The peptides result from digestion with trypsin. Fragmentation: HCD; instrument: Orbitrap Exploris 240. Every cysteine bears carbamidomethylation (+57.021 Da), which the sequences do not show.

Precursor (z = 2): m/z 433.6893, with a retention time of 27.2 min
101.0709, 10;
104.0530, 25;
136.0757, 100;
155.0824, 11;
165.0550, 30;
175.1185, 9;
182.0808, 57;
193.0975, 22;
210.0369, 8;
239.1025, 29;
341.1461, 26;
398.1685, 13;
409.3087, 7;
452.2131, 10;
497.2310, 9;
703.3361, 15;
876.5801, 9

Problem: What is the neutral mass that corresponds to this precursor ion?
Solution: It is 865.364 Da, since (m/z − 1.00728) × 2 gives that value.

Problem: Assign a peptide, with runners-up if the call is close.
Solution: GPQDVMGY (secure)

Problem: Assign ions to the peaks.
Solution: 182.0808 [y(1)] | 239.1025 [y(2)] | 155.0824 [b(2)] | 398.1685 [b(4)] | 497.2310 [b(5)] | 341.1461 [internal PQD] | 101.0709 [immonium Q] | 104.0530 [immonium M] | 136.0757 [immonium Y]

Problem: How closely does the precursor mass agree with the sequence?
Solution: m/z calculated: 433.6893. Resulting error: 0.0 ppm.

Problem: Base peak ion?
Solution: The ion at m/z 136.0757 is immonium Y, corresponding to the immonium ion of tyrosine.

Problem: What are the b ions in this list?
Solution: b2, b4 and b5.